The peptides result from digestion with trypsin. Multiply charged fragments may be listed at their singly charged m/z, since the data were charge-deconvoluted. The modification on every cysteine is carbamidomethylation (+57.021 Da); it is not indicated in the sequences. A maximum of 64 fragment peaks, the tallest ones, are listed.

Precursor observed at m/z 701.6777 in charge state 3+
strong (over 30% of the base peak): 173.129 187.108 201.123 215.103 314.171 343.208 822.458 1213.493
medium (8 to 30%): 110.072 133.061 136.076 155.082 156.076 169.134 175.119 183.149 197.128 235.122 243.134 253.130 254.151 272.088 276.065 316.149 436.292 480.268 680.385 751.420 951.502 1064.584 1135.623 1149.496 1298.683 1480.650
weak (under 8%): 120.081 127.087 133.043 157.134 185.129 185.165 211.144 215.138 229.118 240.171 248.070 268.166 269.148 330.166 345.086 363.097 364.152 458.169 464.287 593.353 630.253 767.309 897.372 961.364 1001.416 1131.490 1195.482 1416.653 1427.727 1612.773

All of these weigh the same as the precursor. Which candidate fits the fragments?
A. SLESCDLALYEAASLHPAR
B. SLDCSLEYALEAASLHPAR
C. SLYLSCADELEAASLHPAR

B fits best. Count the b and y ions that match: 11 for A, 14 for B and 10 for C.

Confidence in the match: confident, 99%
Fragment matches: y1 175.119, y3 343.208, y4 480.268, y5 593.353, y6 680.385, y7 751.420, y8 822.458, y9 951.502, y10 1064.584, y11 1135.623, y12 1298.683, y13 1427.727, b2 201.123, b3 316.149, b4-H2O 458.169, a2 173.129, int(AL-CO) 157.134, int(AL) 185.129, int(LE-CO) 215.138, int(LD) 229.118, int(HP) 235.122, int(LE) 243.134, int(CS) 248.070, int(DC) 276.065, int(ALE) 314.171, int(SLE) 330.166, int(DCS-H2O) 345.086, int(DCS) 363.097, int(EYA) 364.152, imm. H 110.072, imm. C(cam) 133.043, imm. Y 136.076